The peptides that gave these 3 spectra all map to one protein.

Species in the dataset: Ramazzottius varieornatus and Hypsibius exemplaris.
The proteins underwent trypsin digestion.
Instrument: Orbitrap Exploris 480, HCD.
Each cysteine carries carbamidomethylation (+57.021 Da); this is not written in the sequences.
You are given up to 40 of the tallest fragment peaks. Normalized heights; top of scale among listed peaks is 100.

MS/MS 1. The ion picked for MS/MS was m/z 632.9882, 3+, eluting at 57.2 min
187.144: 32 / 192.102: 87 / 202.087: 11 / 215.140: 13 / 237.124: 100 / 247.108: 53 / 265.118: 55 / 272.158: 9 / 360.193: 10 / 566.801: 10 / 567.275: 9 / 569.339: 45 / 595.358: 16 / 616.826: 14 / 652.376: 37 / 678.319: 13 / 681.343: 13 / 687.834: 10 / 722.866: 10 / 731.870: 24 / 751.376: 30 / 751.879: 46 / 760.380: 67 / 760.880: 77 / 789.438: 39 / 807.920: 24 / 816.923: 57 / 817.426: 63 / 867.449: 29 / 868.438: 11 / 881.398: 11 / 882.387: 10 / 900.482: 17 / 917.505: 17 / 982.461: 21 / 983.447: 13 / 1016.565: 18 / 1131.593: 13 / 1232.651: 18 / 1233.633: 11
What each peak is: {"internal-TL-CO": 187.144, "internal-TL": 215.140, "a2": 237.124, "b2-H2O": 247.108, "b2": 265.118, "b3-H2O": 360.193, "y5": 595.358, "y11 2+": 616.826, "y6": 652.376, "y12 2+": 681.343, "y13-H2O 2+": 722.866, "y13 2+": 731.870, "y14-H2O 2+": 751.376, "y14-NH3 2+": 751.879, "y14 2+": 760.380, "y14 2+ iso1": 760.880, "y7": 789.438, "y15-H2O 2+": 807.920, "y15 2+": 816.923, "y15 2+ iso1": 817.426, "y16 2+": 867.449, "b8": 881.398, "y8-NH3": 900.482, "y8": 917.505, "y9": 1016.565, "y10": 1131.593, "y11": 1232.651}
Peptide: YTLGTETDVQHGPHTIK
Confidence in the match: 0.99

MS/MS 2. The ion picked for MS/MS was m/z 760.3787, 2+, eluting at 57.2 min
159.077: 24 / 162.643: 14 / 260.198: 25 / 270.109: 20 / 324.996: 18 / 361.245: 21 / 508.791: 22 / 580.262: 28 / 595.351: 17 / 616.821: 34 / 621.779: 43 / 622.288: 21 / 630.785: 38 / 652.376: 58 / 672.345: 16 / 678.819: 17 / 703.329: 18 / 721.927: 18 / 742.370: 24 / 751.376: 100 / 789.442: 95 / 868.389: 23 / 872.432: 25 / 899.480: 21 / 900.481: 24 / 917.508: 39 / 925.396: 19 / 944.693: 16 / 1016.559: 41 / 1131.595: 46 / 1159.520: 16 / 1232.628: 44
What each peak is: {"b2": 159.077, "y2": 260.198, "b3-H2O": 270.109, "y3": 361.245, "y9 2+": 508.791, "b11 2+": 580.262, "y5": 595.351, "y11 2+": 616.821, "b12-H2O 2+": 621.779, "b12 2+": 630.785, "y6": 652.376, "y12-H2O 2+": 672.345, "b13-NH3 2+": 678.819, "precursor-H2O 2+": 751.376, "y7": 789.442, "b8": 868.389, "y8-H2O": 899.480, "y8-NH3": 900.481, "y8": 917.508, "b9": 925.396, "y9": 1016.559, "y10": 1131.595, "b11": 1159.520, "y11": 1232.628}
Peptide: GTETDVQHGPHTIK
Confidence in the match: 0.99

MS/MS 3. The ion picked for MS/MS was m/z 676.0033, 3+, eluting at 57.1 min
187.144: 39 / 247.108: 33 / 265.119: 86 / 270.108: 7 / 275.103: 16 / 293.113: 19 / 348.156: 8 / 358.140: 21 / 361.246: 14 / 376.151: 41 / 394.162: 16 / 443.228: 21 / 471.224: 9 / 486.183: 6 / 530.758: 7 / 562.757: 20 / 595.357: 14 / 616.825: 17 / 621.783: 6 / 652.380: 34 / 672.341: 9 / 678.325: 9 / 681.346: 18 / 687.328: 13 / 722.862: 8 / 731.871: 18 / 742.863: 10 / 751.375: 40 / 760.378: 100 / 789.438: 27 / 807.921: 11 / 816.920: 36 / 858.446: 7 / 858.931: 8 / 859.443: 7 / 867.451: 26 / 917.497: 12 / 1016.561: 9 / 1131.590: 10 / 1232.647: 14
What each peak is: {"a2": 265.119, "b2-H2O": 275.103, "b2": 293.113, "y3": 361.246, "b3-H2O": 376.151, "b3": 394.162, "y5": 595.357, "y11 2+": 616.825, "y6": 652.380, "y12-H2O 2+": 672.341, "y12 2+": 681.346, "y13-H2O 2+": 722.862, "y13 2+": 731.871, "y14-H2O 2+": 751.375, "y14 2+": 760.378, "y7": 789.438, "y15-H2O 2+": 807.921, "y15 2+": 816.920, "y16-H2O 2+": 858.446, "y16-NH3 2+": 858.931, "y16 2+": 867.451, "y8": 917.497, "y9": 1016.561, "y10": 1131.590, "y11": 1232.647}
Peptide: EYTLGTETDVQHGPHTIK
Confidence in the match: 0.99

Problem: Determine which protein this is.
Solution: Secretory-abundant heat soluble protein 53582 (SAHS 53582, P0CU40, Hypsibius exemplaris).

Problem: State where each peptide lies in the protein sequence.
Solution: EYTLGTETDVQHGPHTIK (89-106), YTLGTETDVQHGPHTIK (90-106), GTETDVQHGPHTIK (93-106).

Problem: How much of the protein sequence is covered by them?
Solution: The peptides include 18 of the 163 residues of the protein (11%).